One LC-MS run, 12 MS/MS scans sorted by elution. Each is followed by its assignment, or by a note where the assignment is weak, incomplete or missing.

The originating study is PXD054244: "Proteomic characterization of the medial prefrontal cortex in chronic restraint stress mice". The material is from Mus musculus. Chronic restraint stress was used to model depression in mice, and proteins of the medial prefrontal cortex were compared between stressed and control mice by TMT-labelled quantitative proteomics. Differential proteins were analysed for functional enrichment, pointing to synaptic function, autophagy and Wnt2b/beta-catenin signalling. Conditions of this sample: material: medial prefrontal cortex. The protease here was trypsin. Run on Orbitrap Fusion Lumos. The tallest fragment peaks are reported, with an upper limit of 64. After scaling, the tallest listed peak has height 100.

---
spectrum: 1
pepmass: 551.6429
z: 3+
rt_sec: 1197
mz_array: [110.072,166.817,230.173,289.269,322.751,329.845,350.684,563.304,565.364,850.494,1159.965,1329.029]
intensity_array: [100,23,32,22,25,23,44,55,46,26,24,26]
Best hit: (+304.21)-EEHTSTVNK(+304.21) (uncertain)
Labelled peaks: 110.072 is immonium H, 350.684 is b3^2, 563.304 is b2, 565.364 is y2

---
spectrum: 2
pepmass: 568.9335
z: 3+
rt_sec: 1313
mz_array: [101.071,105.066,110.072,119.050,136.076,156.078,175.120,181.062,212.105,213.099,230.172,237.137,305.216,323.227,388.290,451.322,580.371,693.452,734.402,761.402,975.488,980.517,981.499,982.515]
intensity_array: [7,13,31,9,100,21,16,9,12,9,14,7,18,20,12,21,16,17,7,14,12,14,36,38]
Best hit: unknown

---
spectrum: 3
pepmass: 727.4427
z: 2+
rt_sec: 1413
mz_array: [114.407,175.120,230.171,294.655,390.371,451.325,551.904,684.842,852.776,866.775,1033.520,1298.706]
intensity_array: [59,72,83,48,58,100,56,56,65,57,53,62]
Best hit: not identified

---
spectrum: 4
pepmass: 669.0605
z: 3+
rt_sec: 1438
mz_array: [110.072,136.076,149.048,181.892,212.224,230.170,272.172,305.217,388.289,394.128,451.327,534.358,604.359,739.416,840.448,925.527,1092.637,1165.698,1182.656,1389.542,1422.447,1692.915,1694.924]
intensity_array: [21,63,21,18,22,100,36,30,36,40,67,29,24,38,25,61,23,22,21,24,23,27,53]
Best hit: (+304.21)-GIEK(+304.21)ETC(+57.02)QK(+304.21) (favoured)
Labelled peaks: 451.327 is y1, 604.359 is b3, 739.416 is y3, 840.448 is y4, 1165.698 is b5

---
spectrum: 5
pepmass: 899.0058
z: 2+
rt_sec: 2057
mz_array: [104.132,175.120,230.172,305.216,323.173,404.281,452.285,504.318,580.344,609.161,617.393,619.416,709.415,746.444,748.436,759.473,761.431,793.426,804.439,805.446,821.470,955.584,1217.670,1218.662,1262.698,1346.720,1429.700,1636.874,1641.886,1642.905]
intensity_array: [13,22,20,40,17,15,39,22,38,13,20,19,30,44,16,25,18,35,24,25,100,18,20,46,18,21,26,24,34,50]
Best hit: (+304.21)-FQPAVEPPQPQVR (probable)
PTMs: a TMTpro tag on the N-terminus
Calculated monoisotopic mass: 1795.9906 Da
Source protein: Hydroxyacylglutathione hydrolase-like protein (Haghl, Q9DB32)
Labelled peaks: 175.120 is y1, 305.216 is tag ion, 323.173 is int PPQ, 452.285 is b1, 580.344 is b2, 748.436 is b4, 804.439 is y7-NH3, 821.470 is y7, 1217.670 is y11

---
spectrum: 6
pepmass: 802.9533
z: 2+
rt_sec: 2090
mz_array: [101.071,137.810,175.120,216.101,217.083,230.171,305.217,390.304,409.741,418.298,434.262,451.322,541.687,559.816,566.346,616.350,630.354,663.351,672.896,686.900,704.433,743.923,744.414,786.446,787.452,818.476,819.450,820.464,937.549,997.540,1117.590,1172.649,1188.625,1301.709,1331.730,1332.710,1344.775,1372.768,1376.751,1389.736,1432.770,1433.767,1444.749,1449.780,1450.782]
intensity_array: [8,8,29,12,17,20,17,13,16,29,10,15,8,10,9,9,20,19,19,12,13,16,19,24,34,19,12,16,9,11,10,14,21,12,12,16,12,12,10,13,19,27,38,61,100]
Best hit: no confident match

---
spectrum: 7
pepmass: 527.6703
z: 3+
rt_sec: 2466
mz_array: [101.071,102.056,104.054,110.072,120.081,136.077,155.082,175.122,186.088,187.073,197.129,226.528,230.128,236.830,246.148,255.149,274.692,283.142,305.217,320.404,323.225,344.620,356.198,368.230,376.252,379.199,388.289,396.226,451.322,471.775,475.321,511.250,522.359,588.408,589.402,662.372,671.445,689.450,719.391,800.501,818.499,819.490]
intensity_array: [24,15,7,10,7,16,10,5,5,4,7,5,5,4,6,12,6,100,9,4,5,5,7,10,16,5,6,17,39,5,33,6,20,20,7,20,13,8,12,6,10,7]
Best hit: (+304.21)-AVLTELQAK(+304.21) (probable)
PTMs: a TMTpro tag on the N-terminus and a TMTpro tag on K9
Calculated monoisotopic mass: 1579.9794 Da
Source protein: Activating transcription factor 7-interacting protein 1 (Atf7ip, Q7TT18)
Labelled peaks: 101.071 is immonium Q, 102.056 is immonium E, 305.217 is tag ion, 376.252 is b1, 451.322 is y1, 475.321 is b2, 522.359 is y2, 588.408 is b3, 671.445 is b4-H2O, 689.450 is b4, 818.499 is b5

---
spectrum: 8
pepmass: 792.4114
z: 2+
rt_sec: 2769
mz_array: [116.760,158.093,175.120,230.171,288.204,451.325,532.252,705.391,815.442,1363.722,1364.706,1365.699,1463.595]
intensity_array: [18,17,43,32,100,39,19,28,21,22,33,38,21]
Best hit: none found

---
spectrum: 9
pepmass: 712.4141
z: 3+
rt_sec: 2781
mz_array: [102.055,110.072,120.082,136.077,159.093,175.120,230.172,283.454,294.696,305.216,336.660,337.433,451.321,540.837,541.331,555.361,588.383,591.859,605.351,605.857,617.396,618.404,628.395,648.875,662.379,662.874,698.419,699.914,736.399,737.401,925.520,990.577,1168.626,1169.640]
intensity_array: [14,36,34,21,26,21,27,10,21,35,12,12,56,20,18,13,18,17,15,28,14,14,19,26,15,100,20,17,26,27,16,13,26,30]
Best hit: unknown

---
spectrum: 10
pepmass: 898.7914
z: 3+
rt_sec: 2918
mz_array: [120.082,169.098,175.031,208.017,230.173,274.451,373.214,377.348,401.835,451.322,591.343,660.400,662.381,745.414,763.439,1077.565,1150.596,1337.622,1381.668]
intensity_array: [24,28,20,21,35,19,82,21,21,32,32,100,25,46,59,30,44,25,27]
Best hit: unassigned

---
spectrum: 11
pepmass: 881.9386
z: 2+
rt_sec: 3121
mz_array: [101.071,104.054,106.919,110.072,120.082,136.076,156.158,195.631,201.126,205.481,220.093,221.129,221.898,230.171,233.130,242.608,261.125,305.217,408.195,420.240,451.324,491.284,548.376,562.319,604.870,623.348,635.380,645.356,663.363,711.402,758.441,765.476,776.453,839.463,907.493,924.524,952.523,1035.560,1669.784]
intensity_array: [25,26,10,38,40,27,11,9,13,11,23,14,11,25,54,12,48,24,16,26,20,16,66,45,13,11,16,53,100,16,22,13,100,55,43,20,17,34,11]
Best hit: unidentified

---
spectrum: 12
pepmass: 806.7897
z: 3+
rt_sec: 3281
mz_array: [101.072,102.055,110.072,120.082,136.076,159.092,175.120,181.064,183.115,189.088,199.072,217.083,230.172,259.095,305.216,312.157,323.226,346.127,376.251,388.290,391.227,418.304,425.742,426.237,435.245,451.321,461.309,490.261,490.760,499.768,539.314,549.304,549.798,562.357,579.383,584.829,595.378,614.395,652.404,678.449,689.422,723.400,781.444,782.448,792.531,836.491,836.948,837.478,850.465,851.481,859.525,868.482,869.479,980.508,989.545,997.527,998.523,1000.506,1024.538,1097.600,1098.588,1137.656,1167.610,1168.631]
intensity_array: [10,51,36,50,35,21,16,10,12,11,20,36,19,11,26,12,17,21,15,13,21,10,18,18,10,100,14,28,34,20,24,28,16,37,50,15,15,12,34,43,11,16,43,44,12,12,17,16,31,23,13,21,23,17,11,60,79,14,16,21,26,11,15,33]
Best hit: no confident match